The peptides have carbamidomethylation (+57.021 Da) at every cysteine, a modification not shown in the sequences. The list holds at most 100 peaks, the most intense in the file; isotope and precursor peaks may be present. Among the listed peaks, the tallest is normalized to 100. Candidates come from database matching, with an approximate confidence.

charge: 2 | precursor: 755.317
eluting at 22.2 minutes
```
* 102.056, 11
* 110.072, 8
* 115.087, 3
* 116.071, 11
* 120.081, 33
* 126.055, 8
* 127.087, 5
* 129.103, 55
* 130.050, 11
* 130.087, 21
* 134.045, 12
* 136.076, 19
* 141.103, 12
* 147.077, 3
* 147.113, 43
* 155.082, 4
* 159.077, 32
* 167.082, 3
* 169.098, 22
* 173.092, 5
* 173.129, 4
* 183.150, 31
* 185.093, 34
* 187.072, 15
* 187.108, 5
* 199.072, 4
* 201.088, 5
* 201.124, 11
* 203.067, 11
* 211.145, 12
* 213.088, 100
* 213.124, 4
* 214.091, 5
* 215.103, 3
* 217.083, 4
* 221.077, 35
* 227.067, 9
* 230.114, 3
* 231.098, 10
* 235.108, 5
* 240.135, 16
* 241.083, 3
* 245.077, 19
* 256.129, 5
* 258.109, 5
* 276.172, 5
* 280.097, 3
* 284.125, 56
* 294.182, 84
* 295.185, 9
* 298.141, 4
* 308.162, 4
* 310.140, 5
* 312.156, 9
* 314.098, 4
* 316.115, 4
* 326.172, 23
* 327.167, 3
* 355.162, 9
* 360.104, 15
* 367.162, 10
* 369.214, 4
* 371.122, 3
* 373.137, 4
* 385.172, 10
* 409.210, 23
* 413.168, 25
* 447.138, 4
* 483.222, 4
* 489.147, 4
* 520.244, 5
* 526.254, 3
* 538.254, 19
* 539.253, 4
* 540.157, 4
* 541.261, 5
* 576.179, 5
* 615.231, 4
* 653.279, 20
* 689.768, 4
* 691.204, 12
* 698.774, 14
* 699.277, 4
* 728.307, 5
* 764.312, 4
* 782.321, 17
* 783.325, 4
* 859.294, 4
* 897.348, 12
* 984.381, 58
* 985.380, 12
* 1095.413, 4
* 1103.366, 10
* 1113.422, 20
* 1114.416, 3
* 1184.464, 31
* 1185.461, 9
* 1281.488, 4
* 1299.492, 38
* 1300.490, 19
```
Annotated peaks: 147.113 -> y_1 +K; 294.182 -> y_2 +F; 409.210 -> y_3 +D; 538.254 -> y_4 +E; 653.279 -> y_5 +D; 782.321 -> y_6 +E; 897.348 -> y_7 +D; 984.381 -> y_8 +S; 1113.422 -> y_9 +E; 1184.464 -> y_10 +A; 1299.492 -> y_11 +D; 698.774 -> y_12 2+ +P; 211.145 -> b_2 +LP; 326.172 -> b_3 +D; 526.254 -> b_5 +AE; 728.307 -> b_7 +SD; 129.103 -> y_1-H2O; 130.087 -> y_1-NH3; 276.172 -> y_2-H2O; 520.244 -> y_4-H2O; 764.312 -> y_6-H2O; 1095.413 -> y_9-H2O; 1281.488 -> y_11-H2O; 689.768 -> y_12-H2O 2+; 308.162 -> b_3-H2O; 183.150 -> a_2; 159.077 -> int. DA-CO; 173.092 -> int. AE-CO; 185.093 -> int. PD-CO; 187.072 -> int. DA; 199.072 -> int. ES-H2O; 201.088 -> int. AE; 203.067 -> int. SD; 213.088 -> int. PD; 217.083 -> int. ES; 227.067 -> int. DE-H2O; 245.077 -> int. DE; 284.125 -> int. PDA; 316.115 -> int. DAE; 360.104 -> int. DED; 413.168 -> int. PDAE; 447.138 -> int. SDED; 489.147 -> int. DEDE; 615.231 -> int. PDAESD; 102.056 -> imm. E; 120.081 -> imm. F; 214.091 -> int. PD isotope; 295.185 -> y_2 isotope; 539.253 -> y_4 isotope; 699.277 -> y_12 2+ isotope; 783.325 -> y_6 isotope; 985.380 -> y_8 isotope; 1114.416 -> y_9 isotope; 1185.461 -> y_10 isotope; 1300.490 -> y_11 isotope
Proposed peptide: LPDAESDEDEDFK, firm
Modified residues: none
Elemental formula: C63H92N14O29
Explained intensity: 75%
Backbone bonds with an ion: 12 of 12
Neutral mass: 1508.619 Da
Residues the ladder does not order: none

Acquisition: Organism(s): Homo sapiens. Sample conditions: strain: EBV-transformed B-lymphoblastoid cell line; material: cells; medium: RPMI with 10% fetal calf serum; extract: HLA-DQ bound peptides, anti-DQ affinity purification and acid elution; method: nano-LC C18, Q Exactive data-dependent acquisition, positive mode. How were the ions fragmented? By HCD.